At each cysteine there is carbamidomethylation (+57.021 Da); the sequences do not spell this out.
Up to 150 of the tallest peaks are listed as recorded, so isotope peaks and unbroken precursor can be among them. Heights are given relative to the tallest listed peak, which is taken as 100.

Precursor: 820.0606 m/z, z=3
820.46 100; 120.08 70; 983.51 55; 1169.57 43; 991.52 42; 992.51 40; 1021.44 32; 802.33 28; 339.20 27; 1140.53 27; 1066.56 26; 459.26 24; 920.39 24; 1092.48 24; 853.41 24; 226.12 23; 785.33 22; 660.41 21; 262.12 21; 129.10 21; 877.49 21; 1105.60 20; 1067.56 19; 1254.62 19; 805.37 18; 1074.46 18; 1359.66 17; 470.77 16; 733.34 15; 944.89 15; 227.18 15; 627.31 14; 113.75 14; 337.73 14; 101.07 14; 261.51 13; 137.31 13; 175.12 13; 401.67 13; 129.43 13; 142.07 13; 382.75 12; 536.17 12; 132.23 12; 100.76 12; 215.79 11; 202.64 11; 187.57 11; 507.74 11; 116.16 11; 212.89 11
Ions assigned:
immonium Q 101.07
immonium F 120.08
y1-18 129.10
PLQ internal 339.20
b7^2 401.67
y5 459.26
b11^2 627.31
b7 802.33
y9 805.37
y10 920.39
y11 1021.44
y12-18 1074.46
y12 1092.48
b10 1140.53
Assignment: HTGEEFTPLQLLATN(+0.98)SDGSPTGGK (high)
PTMs: deamidation on N15
Molecular formula: C105H164N28O40
Monoisotopic mass: 2457.1660 Da
Mass error: -2.4 ppm
Matched intensity: 31%
Backbone bonds with an ion: 8 of 23
Organism: Mycobacterium tuberculosis
Measured neutral mass: 2457.160 Da
Order not fixed by the main ion series: H1-T7, P8-Q10, S16-S19, P20-K24

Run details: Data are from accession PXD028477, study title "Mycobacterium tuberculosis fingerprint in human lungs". The study's record names Homo sapiens and Mycobacterium tuberculosis H37Rv. Recorded for this sample: material: exhaled breath condensate; extract: total protein, trypsin digest. The proteins were cleaved with trypsin. Acquisition instrument: Q Exactive HF-X.